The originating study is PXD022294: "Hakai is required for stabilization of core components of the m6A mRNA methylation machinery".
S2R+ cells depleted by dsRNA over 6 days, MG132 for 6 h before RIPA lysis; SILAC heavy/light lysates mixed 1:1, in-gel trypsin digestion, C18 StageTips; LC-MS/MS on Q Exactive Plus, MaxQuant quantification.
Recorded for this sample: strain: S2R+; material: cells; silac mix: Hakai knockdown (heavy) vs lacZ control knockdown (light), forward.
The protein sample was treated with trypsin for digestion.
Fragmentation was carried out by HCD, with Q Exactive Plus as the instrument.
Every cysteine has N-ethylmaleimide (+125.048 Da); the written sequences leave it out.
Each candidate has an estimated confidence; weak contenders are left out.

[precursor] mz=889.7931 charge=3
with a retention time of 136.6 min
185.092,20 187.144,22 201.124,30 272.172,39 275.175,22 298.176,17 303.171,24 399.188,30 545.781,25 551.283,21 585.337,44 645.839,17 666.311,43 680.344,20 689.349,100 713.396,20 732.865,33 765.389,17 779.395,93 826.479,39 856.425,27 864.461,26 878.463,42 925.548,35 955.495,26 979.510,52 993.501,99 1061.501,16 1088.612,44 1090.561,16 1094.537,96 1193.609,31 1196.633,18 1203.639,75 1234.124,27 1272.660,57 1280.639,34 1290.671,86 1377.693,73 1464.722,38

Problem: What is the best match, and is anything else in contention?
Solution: VTGGIEAHVEPISPSVDTVIDQFEK
How sure: very strong

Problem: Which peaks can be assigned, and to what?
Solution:
689.349  y12^2+
993.501  b10
1094.537  y9
779.395  y6
1290.671  b13
1203.639  b12
1377.693  y12
1272.660  b13-H2O
979.510  y8
666.311  y5
878.463  y7
1464.722  y13
1280.639  y11
732.865  y13^2+
1193.609  y10
399.188  int. PSVD
201.124  b2
1234.124  y23^2+
864.461  b9
545.781  b11^2+
551.283  y4
680.344  y12-H2O^2+
185.092  int. SP
645.839  b13^2+
765.389  b8
298.176  int. PIS
1090.561  b11